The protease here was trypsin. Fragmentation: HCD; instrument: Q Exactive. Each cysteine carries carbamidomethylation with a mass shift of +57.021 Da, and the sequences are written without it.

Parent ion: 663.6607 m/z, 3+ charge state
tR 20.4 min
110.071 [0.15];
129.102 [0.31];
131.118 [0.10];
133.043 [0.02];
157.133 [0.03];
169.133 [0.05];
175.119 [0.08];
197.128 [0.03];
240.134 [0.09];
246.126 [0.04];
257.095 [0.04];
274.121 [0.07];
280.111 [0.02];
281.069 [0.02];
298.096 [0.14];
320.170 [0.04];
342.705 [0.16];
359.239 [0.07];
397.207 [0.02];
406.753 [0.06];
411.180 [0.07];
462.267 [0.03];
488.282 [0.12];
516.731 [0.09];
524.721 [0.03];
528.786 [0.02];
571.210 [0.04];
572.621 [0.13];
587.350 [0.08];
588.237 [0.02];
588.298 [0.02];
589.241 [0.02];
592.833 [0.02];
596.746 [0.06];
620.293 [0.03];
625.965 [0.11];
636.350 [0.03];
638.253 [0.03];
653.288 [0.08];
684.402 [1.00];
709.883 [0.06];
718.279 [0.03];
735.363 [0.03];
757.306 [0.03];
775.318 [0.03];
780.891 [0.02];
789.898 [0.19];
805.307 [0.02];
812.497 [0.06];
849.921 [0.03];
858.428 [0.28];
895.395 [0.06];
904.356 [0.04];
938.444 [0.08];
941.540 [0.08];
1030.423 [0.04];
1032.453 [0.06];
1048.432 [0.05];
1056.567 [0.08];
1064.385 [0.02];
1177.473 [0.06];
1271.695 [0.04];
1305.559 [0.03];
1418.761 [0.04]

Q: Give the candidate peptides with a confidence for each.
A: ICHCFSKDEKPVEAIR [high]

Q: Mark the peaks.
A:
Imm-H: 110.071
Imm-C(cam): 133.043
internal PV-28: 169.133
y1: 175.119
internal PV: 197.128
a2: 246.126
b2: 274.121
internal CH: 298.096
y6^2+: 342.705
y3: 359.239
internal PVEA: 397.207
y7^2+: 406.753
b3: 411.180
y8-18^2+: 462.267
y4: 488.282
b8^2+: 524.721
y9^2+: 528.786
b4: 571.210
y14^3+: 572.621
y5: 587.350
b9^2+: 589.241
y10^2+: 592.833
y15^3+: 625.965
y11^2+: 636.350
b10^2+: 653.288
y6: 684.402
y12^2+: 709.883
b5: 718.279
y13-18^2+: 780.891
y13^2+: 789.898
b6: 805.307
y7: 812.497
y14-17^2+: 849.921
y14^2+: 858.428
y15^2+: 938.444
y8: 941.540
b8-18: 1030.423
b8: 1048.432
y9: 1056.567
b9: 1177.473
y11: 1271.695
b10: 1305.559
y12: 1418.761